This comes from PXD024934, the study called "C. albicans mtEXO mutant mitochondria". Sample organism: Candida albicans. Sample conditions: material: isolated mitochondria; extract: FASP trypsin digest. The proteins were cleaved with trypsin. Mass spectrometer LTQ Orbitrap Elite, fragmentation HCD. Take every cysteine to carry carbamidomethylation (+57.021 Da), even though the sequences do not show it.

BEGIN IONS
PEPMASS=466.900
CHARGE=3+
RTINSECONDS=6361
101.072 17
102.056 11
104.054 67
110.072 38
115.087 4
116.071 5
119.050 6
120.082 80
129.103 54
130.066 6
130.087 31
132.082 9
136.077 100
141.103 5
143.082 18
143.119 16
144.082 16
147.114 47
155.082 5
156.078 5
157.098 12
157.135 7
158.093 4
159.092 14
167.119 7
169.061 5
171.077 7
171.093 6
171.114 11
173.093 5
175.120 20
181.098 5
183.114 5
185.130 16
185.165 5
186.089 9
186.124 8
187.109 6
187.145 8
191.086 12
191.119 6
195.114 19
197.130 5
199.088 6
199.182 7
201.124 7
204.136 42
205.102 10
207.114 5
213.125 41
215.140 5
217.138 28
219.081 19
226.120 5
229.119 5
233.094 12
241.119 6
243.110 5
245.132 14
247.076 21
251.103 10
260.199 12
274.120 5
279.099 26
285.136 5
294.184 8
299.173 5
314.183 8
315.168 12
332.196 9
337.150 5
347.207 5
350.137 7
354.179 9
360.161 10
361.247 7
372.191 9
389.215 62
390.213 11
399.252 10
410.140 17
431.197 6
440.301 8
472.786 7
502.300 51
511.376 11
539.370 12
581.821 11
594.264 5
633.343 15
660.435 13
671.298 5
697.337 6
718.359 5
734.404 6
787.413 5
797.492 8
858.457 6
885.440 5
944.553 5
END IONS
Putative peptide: YDMLAATMLGQGK (high)
Modified residues: none
Matched intensity: 46%
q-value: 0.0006
Source protein: Multifunctional fusion protein (PUT2, Q5AK46)
Protein positions: 167-179
Species: Candida albicans
Neutral mass: 1397.678 Da
Ions assigned:
* 101.07 = Q immonium
* 104.05 = M immonium
* 129.10 = y1-H2O
* 130.09 = y1-NH3
* 136.08 = Y immonium
* 147.11 = y1
* 186.12 = y2-H2O
* 187.11 = y2-NH3
* 195.11 = y4++
* 204.14 = y2
* 243.11 = internal GQG
* 251.10 = a2
* 279.10 = b2
* 299.17 = internal LGQ
* 314.18 = y3-H2O
* 315.17 = y3-NH3
* 332.20 = y3
* 360.16 = internal DML
* 372.19 = y4-NH3
* 389.22 = y4
* 410.14 = b3
* 431.20 = internal DMLA
* 502.30 = y5
* 594.26 = b5
* 633.34 = y6
* 787.41 = y8-H2O
* 858.46 = y9-H2O